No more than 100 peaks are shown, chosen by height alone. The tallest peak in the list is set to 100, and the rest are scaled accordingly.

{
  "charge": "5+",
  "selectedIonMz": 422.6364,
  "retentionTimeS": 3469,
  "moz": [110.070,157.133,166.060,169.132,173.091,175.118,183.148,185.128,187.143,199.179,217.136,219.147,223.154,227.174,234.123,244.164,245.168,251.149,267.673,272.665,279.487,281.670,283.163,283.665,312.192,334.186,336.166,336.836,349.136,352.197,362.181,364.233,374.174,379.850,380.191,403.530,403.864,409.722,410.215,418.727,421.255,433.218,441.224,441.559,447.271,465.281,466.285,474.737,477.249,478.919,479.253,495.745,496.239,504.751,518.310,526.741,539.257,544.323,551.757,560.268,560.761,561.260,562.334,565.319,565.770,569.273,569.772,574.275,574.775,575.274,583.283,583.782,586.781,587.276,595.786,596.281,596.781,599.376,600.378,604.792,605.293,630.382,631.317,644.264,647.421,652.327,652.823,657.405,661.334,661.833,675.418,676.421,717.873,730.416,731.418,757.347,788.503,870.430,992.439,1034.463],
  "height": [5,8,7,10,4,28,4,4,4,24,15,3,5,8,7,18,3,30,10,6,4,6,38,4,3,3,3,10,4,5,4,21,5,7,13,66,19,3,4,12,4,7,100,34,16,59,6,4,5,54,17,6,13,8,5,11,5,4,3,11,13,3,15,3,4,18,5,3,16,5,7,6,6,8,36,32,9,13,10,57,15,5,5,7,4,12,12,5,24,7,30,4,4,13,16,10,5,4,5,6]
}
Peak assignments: 175.12 = y1, 565.32 = y4, 283.16 = y4 2+, 418.73 = y6 2+, 279.49 = y6 3+, 504.75 = y8 2+, 336.84 = y8 3+, 569.27 = y9 2+, 379.85 = y9 3+, 604.79 = y10 2+, 403.53 = y10 3+, 661.33 = y11 2+, 441.22 = y11 3+, 717.87 = y12 2+, 478.92 = y12 3+, 251.15 = b2, 364.23 = b3, 465.28 = b4, 562.33 = b5, 281.67 = b5 2+, 675.42 = b6, 788.50 = b7, 409.72 = y6-H2O 2+, 410.22 = y6-NH3 2+, 495.75 = y8-H2O 2+, 496.24 = y8-NH3 2+, 560.27 = y9-H2O 2+, 560.76 = y9-NH3 2+, 595.79 = y10-H2O 2+, 596.28 = y10-NH3 2+, 652.33 = y11-H2O 2+, 447.27 = b4-H2O, 544.32 = b5-H2O, 272.67 = b5-H2O 2+, 657.41 = b6-H2O, 223.15 = a2, 647.42 = a6, 157.13 = int. LA-CO, 185.13 = int. LA, 199.18 = int. LL-CO, 227.17 = int. LL, 312.19 = int. LTP, 334.19 = int. HLT-H2O, 352.20 = int. HLT, 110.07 = imm(H), 283.67 = y4 2+ isotope, 403.86 = y10 3+ isotope, 441.56 = y11 3+ isotope, 466.29 = b4 isotope, 479.25 = y12 3+ isotope, 561.26 = y9-NH3 2+ isotope, 569.77 = y9 2+ isotope, 596.78 = y10-NH3 2+ isotope, 605.29 = y10 2+ isotope, 652.82 = y11-H2O 2+ isotope, 661.83 = y11 2+ isotope, 676.42 = b6 isotope
Likeliest peptide: IHLTPLLLAEGDRDAYRR, probability 0.99
Error: -1.6 ppm
Intensity explained: 76%
Bonds covered: 12 of 17
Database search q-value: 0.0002
From protein: NADH dehydrogenase [ubiquinone] 1 alpha subcomplex subunit 13 (FGENESH: predicted gene_8.268, A0A0K3CIT1)
Stretches of unproven order: I1-H2, G11-D12, R13-D14, A15-R17

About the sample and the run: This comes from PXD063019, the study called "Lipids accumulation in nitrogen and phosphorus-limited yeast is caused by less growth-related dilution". Species in the dataset: Yarrowia lipolytica and Rhodotorula toruloides. Sample details: strain: IFO0880; material: cells; method: label-free data-dependent acquisition, Orbitrap Fusion Lumos. The digestion used trypsin. Precursors were fragmented using HCD.